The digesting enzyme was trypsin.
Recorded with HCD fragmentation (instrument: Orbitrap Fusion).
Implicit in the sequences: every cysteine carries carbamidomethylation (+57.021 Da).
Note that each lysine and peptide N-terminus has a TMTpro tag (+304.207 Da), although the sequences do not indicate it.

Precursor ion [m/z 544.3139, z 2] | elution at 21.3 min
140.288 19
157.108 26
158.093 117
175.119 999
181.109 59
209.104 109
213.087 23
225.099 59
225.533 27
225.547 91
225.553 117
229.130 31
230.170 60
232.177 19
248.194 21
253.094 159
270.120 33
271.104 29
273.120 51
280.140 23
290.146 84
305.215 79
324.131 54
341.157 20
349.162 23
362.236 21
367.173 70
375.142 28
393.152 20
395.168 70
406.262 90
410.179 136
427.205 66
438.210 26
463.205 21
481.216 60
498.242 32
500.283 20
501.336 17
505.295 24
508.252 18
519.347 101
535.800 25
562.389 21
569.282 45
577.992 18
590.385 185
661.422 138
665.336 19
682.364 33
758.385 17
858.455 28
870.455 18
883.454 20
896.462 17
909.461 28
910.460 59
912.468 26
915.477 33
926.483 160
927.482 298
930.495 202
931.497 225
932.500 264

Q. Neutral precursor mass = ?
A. The expression (m/z − 1.00728) × 2 evaluates to 1086.613 Da.

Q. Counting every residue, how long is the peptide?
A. It contains 7 residues.

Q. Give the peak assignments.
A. 175.119 y1 +R, 290.146 y2 +D, 427.205 y3 +H, 498.242 y4 +A, 569.282 y5 +A, 682.364 y6 +L, 406.262 b1 +T, 519.347 b2 +L, 590.385 b3 +A, 661.422 b4 +A, 157.108 y1-H2O, 158.093 y1-NH3, 273.120 y2-NH3, 410.179 y3-NH3, 481.216 y4-NH3, 665.336 y6-NH3, 501.336 b2-H2O, 562.389 a3, 535.800 precursor-NH3²⁺, 181.109 int(AH-CO), 209.104 int(AH), 225.099 int(HD-CO), 253.094 int(HD), 280.140 int(AAH), 324.131 int(AHD), 395.168 int(AAHD), 305.215 cleaved tag

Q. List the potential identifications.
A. TLAAHDR (0.98)

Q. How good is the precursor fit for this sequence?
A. Error +2.4 ppm vs. calculated m/z 544.3126.

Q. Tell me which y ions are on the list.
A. y1, y2, y3, y4, y5 and y6.